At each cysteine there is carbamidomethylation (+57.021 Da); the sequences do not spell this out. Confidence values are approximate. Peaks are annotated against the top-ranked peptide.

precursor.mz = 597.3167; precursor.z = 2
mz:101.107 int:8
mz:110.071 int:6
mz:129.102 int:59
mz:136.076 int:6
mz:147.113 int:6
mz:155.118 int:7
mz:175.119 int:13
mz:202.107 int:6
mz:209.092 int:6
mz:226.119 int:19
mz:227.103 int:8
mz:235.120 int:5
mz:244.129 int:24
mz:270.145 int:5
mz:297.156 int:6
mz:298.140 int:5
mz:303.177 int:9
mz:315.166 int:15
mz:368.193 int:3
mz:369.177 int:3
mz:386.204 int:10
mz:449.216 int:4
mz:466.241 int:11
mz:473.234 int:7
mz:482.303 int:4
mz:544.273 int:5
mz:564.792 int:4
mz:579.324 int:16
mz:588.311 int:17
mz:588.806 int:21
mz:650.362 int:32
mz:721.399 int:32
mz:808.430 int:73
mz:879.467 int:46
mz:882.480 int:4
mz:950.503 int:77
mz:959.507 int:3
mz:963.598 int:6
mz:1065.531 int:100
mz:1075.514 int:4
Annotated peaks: 175.119 [y1 +R], 303.177 [y3 +GA], 466.241 [y4 +Y], 579.324 [y5 +L], 650.362 [y6 +A], 721.399 [y7 +A], 808.430 [y8 +S], 879.467 [y9 +A], 950.503 [y10 +A], 1065.531 [y11 +D], 244.129 [b2 +KD], 315.166 [b3 +A], 386.204 [b4 +A], 473.234 [b5 +S], 544.273 [b6 +A], 449.216 [y4-NH3], 226.119 [b2-H2O], 227.103 [b2-NH3], 297.156 [b3-H2O], 298.140 [b3-NH3], 368.193 [b4-H2O], 369.177 [b4-NH3], 101.107 [a1], 588.311 [precursor-H2O^2], 588.806 [precursor-NH3^2], 136.076 [Y immonium]
Rank 1: KDAASAALYGAR
How sure: 99%
Calculated mass: 1192.6200 Da | Precursor error: -1.0 ppm | Bond coverage: 10 of 11 | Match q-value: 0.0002 | Precursor neutral mass: 1192.619 Da

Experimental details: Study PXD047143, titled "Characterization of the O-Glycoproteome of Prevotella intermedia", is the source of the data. Sample source (organism): Prevotella intermedia ATCC 25611 = DSM 20706. Sample conditions: strain: ATCC 25611. The digestion used trypsin. Instrument | Orbitrap Fusion Lumos.